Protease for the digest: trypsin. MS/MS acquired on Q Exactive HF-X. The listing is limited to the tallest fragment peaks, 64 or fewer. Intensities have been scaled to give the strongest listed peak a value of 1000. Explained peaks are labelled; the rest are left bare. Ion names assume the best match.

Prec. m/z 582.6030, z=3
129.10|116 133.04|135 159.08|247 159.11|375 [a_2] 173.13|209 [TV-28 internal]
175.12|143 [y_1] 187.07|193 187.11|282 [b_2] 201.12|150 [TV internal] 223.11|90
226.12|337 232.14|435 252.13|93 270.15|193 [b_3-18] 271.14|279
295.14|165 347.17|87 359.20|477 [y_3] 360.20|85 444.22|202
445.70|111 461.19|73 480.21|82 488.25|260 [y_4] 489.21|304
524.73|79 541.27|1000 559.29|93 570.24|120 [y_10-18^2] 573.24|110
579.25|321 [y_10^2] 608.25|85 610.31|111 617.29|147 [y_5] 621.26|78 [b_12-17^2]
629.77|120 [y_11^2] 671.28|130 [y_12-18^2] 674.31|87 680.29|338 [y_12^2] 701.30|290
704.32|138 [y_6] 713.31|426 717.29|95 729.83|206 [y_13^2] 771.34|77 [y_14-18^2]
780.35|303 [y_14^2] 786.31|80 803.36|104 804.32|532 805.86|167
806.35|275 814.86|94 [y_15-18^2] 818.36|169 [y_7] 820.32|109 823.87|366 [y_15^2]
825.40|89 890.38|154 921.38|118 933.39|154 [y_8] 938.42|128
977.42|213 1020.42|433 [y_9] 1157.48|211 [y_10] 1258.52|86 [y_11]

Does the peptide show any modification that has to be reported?
The answer is yes: deamidation on N9.

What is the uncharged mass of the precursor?
1744.787 Da, i.e. (m/z − 1.00728) × 3.

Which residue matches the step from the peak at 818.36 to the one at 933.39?
With a residue mass of 115.03, asparagine (N) with deamidation matches the gap of 115.03.

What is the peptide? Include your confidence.
VSTVTTHSN[+0.9840]NSEEPSR
P(correct): 98%

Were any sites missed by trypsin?
Count: 0.

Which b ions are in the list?
b2.

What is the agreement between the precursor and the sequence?
Theoretical m/z 582.6027; mass error +0.4 ppm.